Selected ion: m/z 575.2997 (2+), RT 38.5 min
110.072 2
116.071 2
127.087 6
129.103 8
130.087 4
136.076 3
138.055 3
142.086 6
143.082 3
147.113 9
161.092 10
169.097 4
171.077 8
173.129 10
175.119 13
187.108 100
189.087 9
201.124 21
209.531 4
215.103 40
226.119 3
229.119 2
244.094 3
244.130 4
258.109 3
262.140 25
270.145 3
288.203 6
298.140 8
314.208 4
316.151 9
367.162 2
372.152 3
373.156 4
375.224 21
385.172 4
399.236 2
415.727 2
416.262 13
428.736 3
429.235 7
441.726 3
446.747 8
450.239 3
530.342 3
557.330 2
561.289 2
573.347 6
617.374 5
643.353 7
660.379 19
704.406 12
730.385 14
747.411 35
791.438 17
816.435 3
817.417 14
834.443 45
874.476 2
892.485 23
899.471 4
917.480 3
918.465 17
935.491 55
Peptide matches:
1. DVTSSSR(+0.98)QIR	probable
Intensity explained: 67%
Bond coverage: 8 of 9
Protein match: Keratin, type I cytoskeletal 14 (KRT14, P02533)
Position in protein: 440-449
Taxon: Homo sapiens
Stretches of unproven order: D1-V2
Peaks accounted for: internal TS-CO at 161.092, internal TS-H2O at 171.077, internal VT-CO at 173.129, y(1) at 175.119, a(2) at 187.108, internal TS at 189.087, internal VT at 201.124, b(2) at 215.103, y(2) at 288.203, b(3)-H2O at 298.140, b(3) at 316.151, b(4)-H2O at 385.172, y(3)-NH3 at 399.236, y(3) at 416.262, y(4) at 573.347, y(5)-NH3 at 643.353, y(5) at 660.379, y(6)-NH3 at 730.385, y(6) at 747.411, y(7)-H2O at 816.435, y(7)-NH3 at 817.417, y(7) at 834.443, y(8)-H2O at 917.480, y(8)-NH3 at 918.465, y(8) at 935.491

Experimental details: The sample material stems from Homo sapiens. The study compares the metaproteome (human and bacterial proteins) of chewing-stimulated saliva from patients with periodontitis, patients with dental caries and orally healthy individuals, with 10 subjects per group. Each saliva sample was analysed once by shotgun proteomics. Sample conditions: material: stimulated saliva; extract: LysC and trypsin digest; method: nano-LC C18 reversed phase, Q Exactive HF, top12 DDA HCD. The digest was prepared with trypsin. The spectra were recorded with HCD fragmentation.